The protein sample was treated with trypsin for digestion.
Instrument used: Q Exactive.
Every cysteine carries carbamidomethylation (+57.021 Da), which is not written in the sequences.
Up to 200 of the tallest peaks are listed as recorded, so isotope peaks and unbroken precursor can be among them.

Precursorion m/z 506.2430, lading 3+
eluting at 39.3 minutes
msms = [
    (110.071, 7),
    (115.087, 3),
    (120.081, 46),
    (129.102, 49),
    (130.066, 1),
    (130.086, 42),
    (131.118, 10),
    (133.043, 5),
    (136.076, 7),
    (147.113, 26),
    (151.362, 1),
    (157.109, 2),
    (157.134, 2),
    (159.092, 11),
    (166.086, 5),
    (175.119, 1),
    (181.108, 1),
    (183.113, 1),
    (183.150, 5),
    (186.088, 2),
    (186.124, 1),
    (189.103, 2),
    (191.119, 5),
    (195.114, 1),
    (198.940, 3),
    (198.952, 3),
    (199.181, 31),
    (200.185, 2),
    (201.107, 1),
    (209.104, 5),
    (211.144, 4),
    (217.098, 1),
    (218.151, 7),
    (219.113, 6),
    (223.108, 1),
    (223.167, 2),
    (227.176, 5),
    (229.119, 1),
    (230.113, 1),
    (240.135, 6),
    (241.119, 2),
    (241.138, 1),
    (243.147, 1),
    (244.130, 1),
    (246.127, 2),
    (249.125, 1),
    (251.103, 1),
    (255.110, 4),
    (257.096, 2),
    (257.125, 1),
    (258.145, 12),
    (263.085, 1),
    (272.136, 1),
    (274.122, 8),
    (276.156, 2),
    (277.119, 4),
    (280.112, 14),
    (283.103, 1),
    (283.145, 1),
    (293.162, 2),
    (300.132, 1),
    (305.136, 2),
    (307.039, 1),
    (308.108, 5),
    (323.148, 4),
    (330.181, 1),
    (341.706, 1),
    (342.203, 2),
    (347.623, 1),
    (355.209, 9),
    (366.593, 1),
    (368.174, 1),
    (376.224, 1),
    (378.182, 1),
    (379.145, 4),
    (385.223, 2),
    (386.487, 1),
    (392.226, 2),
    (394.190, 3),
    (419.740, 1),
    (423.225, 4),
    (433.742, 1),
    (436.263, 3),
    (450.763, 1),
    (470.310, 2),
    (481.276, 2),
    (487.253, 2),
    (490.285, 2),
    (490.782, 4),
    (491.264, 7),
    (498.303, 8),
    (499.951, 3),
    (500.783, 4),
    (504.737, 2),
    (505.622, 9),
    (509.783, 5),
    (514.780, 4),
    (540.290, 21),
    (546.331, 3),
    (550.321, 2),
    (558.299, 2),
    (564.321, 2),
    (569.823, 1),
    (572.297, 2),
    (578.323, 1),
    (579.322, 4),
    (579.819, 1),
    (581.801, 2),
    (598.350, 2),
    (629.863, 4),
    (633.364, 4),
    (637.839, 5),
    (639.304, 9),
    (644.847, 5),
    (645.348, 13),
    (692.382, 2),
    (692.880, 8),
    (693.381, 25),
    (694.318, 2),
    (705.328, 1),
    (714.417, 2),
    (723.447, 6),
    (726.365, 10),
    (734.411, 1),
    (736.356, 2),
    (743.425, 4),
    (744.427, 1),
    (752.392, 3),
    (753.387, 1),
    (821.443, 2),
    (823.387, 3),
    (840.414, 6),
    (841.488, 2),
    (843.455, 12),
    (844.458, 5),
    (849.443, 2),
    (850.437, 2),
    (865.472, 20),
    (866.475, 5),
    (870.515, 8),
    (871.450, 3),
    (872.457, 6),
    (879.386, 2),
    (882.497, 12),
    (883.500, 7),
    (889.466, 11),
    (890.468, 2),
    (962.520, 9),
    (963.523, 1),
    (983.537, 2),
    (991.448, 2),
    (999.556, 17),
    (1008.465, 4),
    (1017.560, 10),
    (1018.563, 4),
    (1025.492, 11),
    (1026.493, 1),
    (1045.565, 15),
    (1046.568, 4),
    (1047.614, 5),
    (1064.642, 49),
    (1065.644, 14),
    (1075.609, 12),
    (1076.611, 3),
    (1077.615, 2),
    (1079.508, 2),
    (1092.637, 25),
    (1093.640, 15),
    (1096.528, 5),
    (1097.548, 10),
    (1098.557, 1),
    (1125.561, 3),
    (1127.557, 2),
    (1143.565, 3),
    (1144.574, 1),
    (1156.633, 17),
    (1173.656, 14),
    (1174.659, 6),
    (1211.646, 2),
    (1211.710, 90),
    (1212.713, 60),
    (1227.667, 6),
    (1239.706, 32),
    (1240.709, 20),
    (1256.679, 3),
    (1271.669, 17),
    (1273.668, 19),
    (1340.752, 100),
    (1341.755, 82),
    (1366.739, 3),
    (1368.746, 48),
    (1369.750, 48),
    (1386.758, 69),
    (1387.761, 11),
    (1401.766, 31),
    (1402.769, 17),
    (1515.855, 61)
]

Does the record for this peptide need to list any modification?
No.

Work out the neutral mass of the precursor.
1515.707 Da, the result of (m/z minus 1.00728) times 3.

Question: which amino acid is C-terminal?
That is lysine (K).

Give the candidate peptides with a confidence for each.
ICFAGQNWGQHAK
Confidence: almost certain

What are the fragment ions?
129.102 is y1-H2O | 120.081 is imm F | 130.086 is y1-NH3 | 147.113 is y1 | 540.290 is y5 | 159.092 is imm W | 1025.492 is y9 | 726.365 is y6 | 355.209 is y3 | 274.122 is b2 | 218.151 is y2 | 110.071 is imm H | 840.414 is y7 | 1096.528 is y10 | 133.043 is imm C(cam) | 1008.465 is y9-NH3 | 823.387 is y7-NH3 | 1079.508 is y10-NH3 | 246.127 is a2 | 1026.493 is y9 M+1
Probably mixed in: LIDRPMRPLFEK [z=3] - 227.176 is b2 | 276.156 is y2 | 342.203 is b3 | 423.225 is y3 | 498.303 is b4 | 633.364 is y5 | 882.497 is b7 | 1017.560 is y8 | 1092.637 is b9 | 1173.656 is y9 | 1239.706 is b10 | 1368.746 is b11 | 1401.766 is y11